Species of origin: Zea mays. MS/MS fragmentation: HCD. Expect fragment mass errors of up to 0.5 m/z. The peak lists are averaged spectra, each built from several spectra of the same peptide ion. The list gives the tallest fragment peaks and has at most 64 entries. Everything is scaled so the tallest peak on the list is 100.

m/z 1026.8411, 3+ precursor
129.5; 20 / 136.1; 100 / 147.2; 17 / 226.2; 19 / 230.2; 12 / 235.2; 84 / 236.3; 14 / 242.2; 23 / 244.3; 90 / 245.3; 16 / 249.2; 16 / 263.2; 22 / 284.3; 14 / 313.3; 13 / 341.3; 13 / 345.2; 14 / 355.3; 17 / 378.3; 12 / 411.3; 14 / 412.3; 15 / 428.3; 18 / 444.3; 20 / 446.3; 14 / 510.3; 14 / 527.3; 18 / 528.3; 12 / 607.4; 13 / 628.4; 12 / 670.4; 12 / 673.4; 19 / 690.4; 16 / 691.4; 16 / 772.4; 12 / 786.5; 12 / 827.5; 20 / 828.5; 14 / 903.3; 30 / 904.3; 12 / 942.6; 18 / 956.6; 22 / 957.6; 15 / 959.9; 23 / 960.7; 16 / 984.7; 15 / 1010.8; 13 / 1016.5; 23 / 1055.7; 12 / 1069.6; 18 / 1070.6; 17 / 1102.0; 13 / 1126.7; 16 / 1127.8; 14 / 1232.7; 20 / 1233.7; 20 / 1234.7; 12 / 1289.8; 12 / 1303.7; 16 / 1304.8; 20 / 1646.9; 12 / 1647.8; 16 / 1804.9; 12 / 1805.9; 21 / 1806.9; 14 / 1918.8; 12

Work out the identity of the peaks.
y1 147.2, y2 244.3, y4 444.3, y6 690.4, y7 827.5, y8 956.6, y9 1069.6, y10 1232.7, y11 1303.7, y15 1646.9, y17 1804.9, y17++ 903.3, y18++ 959.9, y19++ 1016.5, b2 263.2, b3 378.3, b5 607.4, b22++ 1126.7, y2-H2O 226.2, y6-NH3 673.4, y14-H2O++ 786.5, b6-NH3 691.4, a2 235.2, immonium Y 136.1, y8 isotope 957.6

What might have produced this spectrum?
- YVDNDTVAAVILGTGTNAAYIEHMDSIPK 99%

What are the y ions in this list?
y1, y2, y4, y6, y7, y8, y9, y10, y11, y15, y17, y18 and y19.

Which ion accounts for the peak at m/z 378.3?
The ion observed at m/z 378.3 is b3. It represents the first 3 residues (YVD), charge 1+.

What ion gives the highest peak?
The signal at m/z 136.1 is annotated immonium Y: the immonium ion of tyrosine.